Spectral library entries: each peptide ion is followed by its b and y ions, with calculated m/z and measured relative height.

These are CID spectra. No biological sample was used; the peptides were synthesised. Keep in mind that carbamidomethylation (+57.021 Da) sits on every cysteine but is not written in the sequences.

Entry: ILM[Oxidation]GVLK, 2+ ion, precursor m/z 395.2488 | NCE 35
147.113:4% <y1>, 227.175:25% <b2>, 260.197:5% <y2>, 338.707:7% <y6^2>, 374.211:9% <b3>, 416.287:19% <y4>,
530.301:4% <b5>, 563.322:100% <y5>, 643.385:6% <b6>, 676.406:27% <y6>

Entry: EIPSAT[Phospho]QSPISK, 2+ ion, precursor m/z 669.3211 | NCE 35
234.145:3% <y2>, 243.134:1% <b2>, 347.229:3% <y3>, 427.219:2% <b4>, 444.282:16% <y4>, 498.256:1% <b5>,
499.731:11% <y9^2>, 531.314:8% <y5>, 548.258:100% <y10^2>, 604.800:6% <y11^2>, 659.372:2% <y6>, 807.328:2% <b7>,
840.386:4% <y7>, 894.360:3% <b8>, 911.423:2% <y8>, 991.413:1% <b9>, 998.455:1% <y9>, 1095.508:5% <y10>,
1104.497:1% <b10>, 1191.529:1% <b11>

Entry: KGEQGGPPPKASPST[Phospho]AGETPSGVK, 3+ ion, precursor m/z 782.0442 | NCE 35
244.147:1% <y5^2>, 246.181:1% <y2>, 294.671:1% <y6^2>, 303.203:2% <y3>, 315.166:2% <b3>, 327.664:2% <b7^2>,
359.193:1% <y7^2>, 376.190:3% <b8^2>, 423.222:1% <y9^2>, 424.717:2% <b9^2>, 443.225:2% <b4>, 487.287:5% <y5>,
488.764:4% <b10^2>, 513.729:2% <y10^2>, 524.283:8% <b11^2>, 557.268:5% <b6>, 567.799:15% <b12^2>, 588.335:7% <y6>,
605.771:9% <y12^2>, 616.325:5% <b13^2>, 649.287:7% <y13^2>, 654.321:5% <b7>, 659.841:14% <b14^2>, 684.806:8% <y14^2>,
717.378:11% <y7>, 748.853:8% <y15^2>, 750.348:100% <b15^2>, 751.373:14% <b8>, 774.399:9% <y8>, 797.380:1% <y16^2>,
814.377:2% <b17^2>, 845.436:17% <y9>, 848.426:2% <b9>, 878.899:6% <b18^2>, 894.432:9% <y18^2>, 929.423:4% <b19^2>,
951.454:5% <y20^2>, 976.521:4% <b10>, 977.949:3% <b20^2>, 1015.483:3% <y21^2>, 1021.465:3% <b21^2>, 1026.450:3% <y10>,
1047.558:6% <b11>, 1049.976:2% <b22^2>, 1080.004:4% <y22^2>, 1099.510:5% <b23^2>, 1108.515:5% <y23^2>, 1113.482:3% <y11>,
1134.590:5% <b12>, 1210.535:5% <y12>, 1231.643:1% <b13>, 1297.567:1% <y13>, 1318.675:2% <b14>, 1368.604:1% <y14>

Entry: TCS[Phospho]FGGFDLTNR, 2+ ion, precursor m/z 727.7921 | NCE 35
262.086:11% <b2>, 289.162:6% <y2>, 383.198:1% <y6^2>, 390.210:15% <y3>, 411.709:3% <y7^2>, 429.084:3% <b3>,
440.220:2% <y8^2>, 503.294:17% <y4>, 513.754:3% <y9^2>, 576.152:2% <b4>, 597.253:4% <y10^2>, 618.321:24% <y5>,
633.174:100% <b5>, 677.268:5% <y11^2>, 690.195:5% <b6>, 765.389:8% <y6>, 822.410:17% <y7>, 879.432:37% <y8>,
952.291:4% <b8>, 1026.500:12% <y9>, 1065.375:1% <b9>, 1193.499:18% <y10>, 1280.465:1% <b11>

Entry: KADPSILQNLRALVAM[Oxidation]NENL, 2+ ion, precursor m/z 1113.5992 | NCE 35
315.166:7% <b3>, 489.230:5% <y4>, 612.335:6% <b6>, 618.857:1% <b11^2>, 636.266:6% <y5>, 654.375:1% <b12^2>,
707.303:19% <y6>, 725.419:7% <b7>, 760.451:4% <b14^2>, 795.970:4% <b15^2>, 806.371:7% <y7>, 807.935:2% <y14^2>,
853.478:6% <b8>, 864.477:1% <y15^2>, 869.488:10% <b16^2>, 907.993:1% <y16^2>, 919.455:4% <y8>, 926.509:10% <b17^2>,
956.520:100% <y17^2>, 967.521:4% <b9>, 990.492:20% <y9>, 1014.033:2% <y18^2>, 1048.052:37% <b19^2>, 1049.552:6% <y19^2>,
1080.605:11% <b10>, 1146.594:13% <y10>, 1236.706:8% <b11>, 1259.678:8% <y11>, 1307.743:5% <b12>, 1373.721:13% <y12>,
1420.827:22% <b13>, 1501.779:14% <y13>, 1519.896:42% <b14>, 1590.933:14% <b15>, 1614.863:14% <y14>, 1727.947:2% <y15>,
1737.968:2% <b16>, 1912.032:59% <y17>

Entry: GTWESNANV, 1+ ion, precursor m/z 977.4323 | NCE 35
345.156:1% <b3>, 417.209:7% <y4>, 474.198:4% <b4>, 504.241:29% <y5>, 561.230:7% <b5>, 633.284:27% <y6>,
675.273:18% <b6>, 746.310:97% <b7>, 819.363:27% <y7>, 860.353:100% <b8>

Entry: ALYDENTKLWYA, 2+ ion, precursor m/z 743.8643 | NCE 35
253.118:42% <y2>, 348.192:4% <b3>, 439.198:9% <y3>, 463.219:6% <b4>, 552.282:8% <y4>, 570.272:2% <y9^2>,
592.261:8% <b5>, 617.809:35% <b10^2>, 651.804:14% <y10^2>, 680.377:6% <y5>, 699.340:85% <b11^2>, 706.304:4% <b6>,
781.424:5% <y6>, 807.352:10% <b7>, 895.467:4% <y7>, 935.447:14% <b8>, 1024.510:2% <y8>, 1048.531:28% <b9>,
1139.537:4% <y9>, 1234.610:100% <b10>, 1302.600:2% <y10>

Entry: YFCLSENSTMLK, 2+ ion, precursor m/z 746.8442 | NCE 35
260.197:6% <y2>, 311.139:16% <b2>, 391.237:9% <y3>, 471.170:43% <b3>, 492.285:25% <y4>, 579.317:10% <y5>,
584.254:15% <b4>, 591.778:72% <y10^2>, 665.312:12% <y11^2>, 671.286:16% <b5>, 693.360:25% <y6>, 800.328:6% <b6>,
822.403:25% <y7>, 909.435:100% <y8>, 914.371:6% <b7>, 1001.403:64% <b8>, 1022.519:58% <y9>, 1102.451:4% <b9>,
1182.549:66% <y10>, 1233.491:6% <b10>, 1329.618:4% <y11>, 1346.576:13% <b11>

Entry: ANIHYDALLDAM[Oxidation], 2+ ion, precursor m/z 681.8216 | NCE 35
237.090:12% <y2>, 352.117:31% <y3>, 436.230:3% <b4>, 449.725:1% <b8^2>, 465.201:33% <y4>, 506.267:2% <b9^2>,
563.780:17% <b10^2>, 578.285:11% <y5>, 599.294:14% <b5>, 646.303:3% <y11^2>, 649.323:12% <y6>, 714.321:6% <b6>,
764.349:2% <y7>, 785.358:13% <b7>, 898.442:60% <b8>, 927.413:3% <y8>, 1011.526:100% <b9>, 1064.472:2% <y9>,
1126.553:32% <b10>, 1197.590:49% <b11>

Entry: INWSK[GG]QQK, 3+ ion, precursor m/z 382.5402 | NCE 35
147.113:4% <y1>, 228.134:17% <b2>, 275.171:3% <y2>, 323.188:7% <y4^2>, 366.704:13% <y5^2>, 372.195:5% <b5^2>,
403.230:8% <y3>, 414.214:5% <b3>, 436.225:2% <b6^2>, 459.743:59% <y6^2>, 500.254:6% <b7^2>, 501.246:3% <b4>,
516.765:100% <y7^2>, 645.368:1% <y4>, 732.400:4% <y5>

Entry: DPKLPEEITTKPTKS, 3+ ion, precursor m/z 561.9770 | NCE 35
438.263:29% <y8^2>, 502.785:14% <y9^2>, 615.832:57% <y11^2>, 672.374:100% <y12^2>, 762.436:29% <y7>, 809.404:29% <b7>

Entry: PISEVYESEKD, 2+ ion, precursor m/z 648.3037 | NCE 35
211.144:11% <b2>, 262.140:7% <y2>, 298.176:7% <b3>, 304.132:1% <y5^2>, 385.664:4% <y6^2>, 391.182:6% <y3>,
427.219:18% <b4>, 435.198:2% <y7^2>, 478.214:18% <y4>, 499.719:8% <y8^2>, 526.287:27% <b5>, 543.235:6% <y9^2>,
581.785:11% <b10^2>, 599.777:14% <y10^2>, 607.257:11% <y5>, 689.350:8% <b6>, 770.320:35% <y6>, 818.393:15% <b7>,
869.389:20% <y7>, 905.425:5% <b8>, 998.431:11% <y8>, 1034.468:19% <b9>, 1085.463:100% <y9>, 1198.547:5% <y10>

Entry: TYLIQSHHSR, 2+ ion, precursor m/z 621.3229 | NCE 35
175.119:2% <y1>, 262.151:17% <y2>, 265.118:43% <b2>, 312.154:2% <y5^2>, 376.183:4% <y6^2>, 378.202:57% <b3>,
399.210:34% <y3>, 432.725:25% <y7^2>, 489.267:76% <y8^2>, 491.286:13% <b4>, 534.267:3% <b9^2>, 536.269:34% <y4>,
570.799:16% <y9^2>, 706.377:4% <b6>, 751.359:100% <y6>, 843.436:15% <b7>, 864.443:55% <y7>, 977.528:31% <y8>,
980.495:30% <b8>, 1067.527:8% <b9>

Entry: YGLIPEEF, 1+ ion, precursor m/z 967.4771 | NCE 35
334.176:2% <b3>, 447.260:2% <b4>, 521.224:100% <y4>, 634.308:5% <y5>, 673.356:3% <b6>, 802.398:19% <b7>